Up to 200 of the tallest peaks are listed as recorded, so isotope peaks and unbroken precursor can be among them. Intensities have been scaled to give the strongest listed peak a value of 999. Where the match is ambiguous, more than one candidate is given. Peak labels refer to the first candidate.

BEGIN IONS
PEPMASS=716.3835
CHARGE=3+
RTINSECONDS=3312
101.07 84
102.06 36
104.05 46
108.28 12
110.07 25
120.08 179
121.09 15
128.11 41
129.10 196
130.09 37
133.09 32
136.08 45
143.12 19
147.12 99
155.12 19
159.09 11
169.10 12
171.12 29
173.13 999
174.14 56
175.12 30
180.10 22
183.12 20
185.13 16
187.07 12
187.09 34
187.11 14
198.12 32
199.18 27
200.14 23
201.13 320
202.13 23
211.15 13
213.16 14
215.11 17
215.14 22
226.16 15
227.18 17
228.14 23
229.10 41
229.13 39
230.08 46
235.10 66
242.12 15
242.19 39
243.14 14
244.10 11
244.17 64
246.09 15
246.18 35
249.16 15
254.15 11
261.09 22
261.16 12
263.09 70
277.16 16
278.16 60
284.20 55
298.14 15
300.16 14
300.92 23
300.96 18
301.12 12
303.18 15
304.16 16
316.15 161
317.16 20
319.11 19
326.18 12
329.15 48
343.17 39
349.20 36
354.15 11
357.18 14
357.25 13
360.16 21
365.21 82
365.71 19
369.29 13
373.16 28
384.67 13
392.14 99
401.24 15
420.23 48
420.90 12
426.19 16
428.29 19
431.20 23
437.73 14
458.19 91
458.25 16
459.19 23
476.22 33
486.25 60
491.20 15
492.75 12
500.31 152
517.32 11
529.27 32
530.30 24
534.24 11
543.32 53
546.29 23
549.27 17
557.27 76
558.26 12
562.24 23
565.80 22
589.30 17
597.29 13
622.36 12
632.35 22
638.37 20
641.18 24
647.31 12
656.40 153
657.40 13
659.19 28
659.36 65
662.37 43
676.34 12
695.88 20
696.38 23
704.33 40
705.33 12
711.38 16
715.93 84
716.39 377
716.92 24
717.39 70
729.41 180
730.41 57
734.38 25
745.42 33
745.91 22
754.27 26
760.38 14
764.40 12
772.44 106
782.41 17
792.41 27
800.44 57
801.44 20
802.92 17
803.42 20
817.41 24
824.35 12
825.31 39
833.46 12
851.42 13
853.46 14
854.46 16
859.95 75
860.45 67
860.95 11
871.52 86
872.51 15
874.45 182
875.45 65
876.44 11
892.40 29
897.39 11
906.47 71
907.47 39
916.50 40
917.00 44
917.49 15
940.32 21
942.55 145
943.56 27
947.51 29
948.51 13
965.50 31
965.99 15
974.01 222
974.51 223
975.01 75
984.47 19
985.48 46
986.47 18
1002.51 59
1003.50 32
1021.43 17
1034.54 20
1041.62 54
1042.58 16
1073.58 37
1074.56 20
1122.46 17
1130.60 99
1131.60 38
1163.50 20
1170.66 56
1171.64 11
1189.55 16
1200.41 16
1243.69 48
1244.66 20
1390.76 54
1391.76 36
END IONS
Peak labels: 147.12 -> y1, 278.16 -> y2, 349.20 -> y3, 420.23 -> y4, 549.27 -> y5, 662.37 -> y6, 874.45 -> y8, 437.73 -> y8 2+, 1002.51 -> y9, 1130.60 -> y10, 565.80 -> y10 2+, 1243.69 -> y11, 1390.76 -> y12, 745.42 -> y13 2+, 859.95 -> y15 2+, 916.50 -> y16 2+, 974.01 -> y17 2+, 201.13 -> b2, 316.15 -> b3, 129.10 -> y1-H2O, 130.09 -> y1-NH3, 985.48 -> y9-NH3, 492.75 -> y9-H2O 2+, 965.50 -> y17-NH3 2+, 183.12 -> b2-H2O, 298.14 -> b3-H2O, 734.38 -> b13-H2O 2+, 173.13 -> a2, 716.39 -> parent 3+, 187.11 -> int. VD-CO, 200.14 -> int. IN-CO, 215.11 -> int. VD, 215.14 -> int. LE-CO, 228.14 -> int. IN, 230.08 -> int. ND, 242.19 -> int. IK, 243.14 -> int. LE, 261.16 -> int. FI, 326.18 -> int. PDL, 329.15 -> int. NDV, 343.17 -> int. DIN, 458.19 -> int. DIND, 476.22 -> int. NDVF, 517.32 -> int. FIKQ, 597.29 -> int. PDLEAA, 101.07 -> Imm-Q, 102.06 -> Imm-E, 104.05 -> Imm-M, 120.08 -> Imm-F, 121.09 -> Imm-F M+1, 174.14 -> a2 M+1, 202.13 -> b2 M+1, 317.16 -> b3 M+1, 459.19 -> int. DIND M+1, 860.45 -> y15 2+ M+1, 860.95 -> y15 2+ M+2, 875.45 -> y8 M+1, 917.00 -> y16 2+ M+1, 965.99 -> y17-NH3 2+ M+1, 974.51 -> y17 2+ M+1, 975.01 -> y17 2+ M+2, 1131.60 -> y10 M+1, 1391.76 -> y12 M+1
What it could be:
1. TVDINDVFIKQPDLEAAMK	99%
Mods: none
Chemical formula: C95H155N23O31S
Calculated mass: 2146.0980 Da
Bonds covered: 15 of 18
Protein match: Probable manganese-dependent inorganic pyrophosphatase (ppaC, A0A7Z8CX59)
Residues: 221-239
Taxon: Carnobacterium divergens
Observed mass: 2146.129 Da
Termini: one end was not made by the enzyme
Residues the ladder does not order: T1-V2, N5-D6, P12-D13

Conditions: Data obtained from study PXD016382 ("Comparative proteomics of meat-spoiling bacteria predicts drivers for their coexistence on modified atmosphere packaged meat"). The sample: material: bacterial cells; medium: meat simulation medium; time: exponential growth phase. The proteins were cleaved with trypsin. Instrument = Q Exactive HF-X; fragmentation = HCD.